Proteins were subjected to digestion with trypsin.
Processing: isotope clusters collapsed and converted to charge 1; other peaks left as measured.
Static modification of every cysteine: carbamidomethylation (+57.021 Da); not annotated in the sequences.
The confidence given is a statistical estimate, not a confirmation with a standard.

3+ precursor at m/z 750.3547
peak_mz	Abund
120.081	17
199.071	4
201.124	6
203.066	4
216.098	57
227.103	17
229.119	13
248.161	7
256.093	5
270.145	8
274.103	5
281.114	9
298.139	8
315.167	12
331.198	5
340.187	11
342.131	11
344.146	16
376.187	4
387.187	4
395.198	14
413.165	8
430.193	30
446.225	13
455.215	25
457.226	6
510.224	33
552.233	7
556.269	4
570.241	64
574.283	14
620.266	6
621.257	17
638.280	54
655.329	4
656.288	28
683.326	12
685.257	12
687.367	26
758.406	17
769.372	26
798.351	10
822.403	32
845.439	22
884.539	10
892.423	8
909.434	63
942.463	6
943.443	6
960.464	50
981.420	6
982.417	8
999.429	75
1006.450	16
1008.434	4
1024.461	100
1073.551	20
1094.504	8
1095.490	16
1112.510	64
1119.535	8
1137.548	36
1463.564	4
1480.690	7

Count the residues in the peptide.
Residue count: 20.

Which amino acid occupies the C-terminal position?
It is lysine (K).

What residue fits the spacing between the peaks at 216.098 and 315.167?
They sit 99.069 apart, and that matches valine (V) (residue mass 99.068).

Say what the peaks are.
248.161 y2 +TK, 395.198 y3 +M(ox), 510.224 y4 +D, 638.280 y5 +Q, 376.187 y6 2+ +L, 822.403 y7 +A, 909.434 y8 +S, 1024.461 y9 +D, 1137.548 y10 +L, 683.326 y12 2+ +DL, 1480.690 y13 +D, 216.098 b2 +TN, 315.167 b3 +V, 430.193 b4 +D, 656.288 b6 +PE, 769.372 b7 +L, 999.429 b9 +DD, 1112.510 b10 +L, 331.198 y3-CH4SO, 446.225 y4-CH4SO, 574.283 y5-CH4SO, 620.266 y5-H2O, 621.257 y5-NH3, 687.367 y6-CH4SO, 758.406 y7-CH4SO, 845.439 y8-CH4SO, 960.464 y9-CH4SO, 1006.450 y9-H2O, 1073.551 y10-CH4SO, 1119.535 y10-H2O, 199.071 b2-NH3, 298.139 b3-NH3, 413.165 b4-NH3, 981.420 b9-H2O, 1094.504 b10-H2O, 1095.490 b10-NH3, 201.124 internal LD-CO, 203.066 internal DS, 227.103 internal PE, 229.119 internal LD, 256.093 internal DSA-H2O, 274.103 internal DSA, 340.187 internal PEL, 342.131 internal DPE, 344.146 internal LDD, 387.187 internal LDSA, 455.215 internal DPEL, 457.226 internal LDDL, 570.241 internal PELDD

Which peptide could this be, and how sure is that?
TNVDPELDDLLDSALQDM(ox)TK [very strong]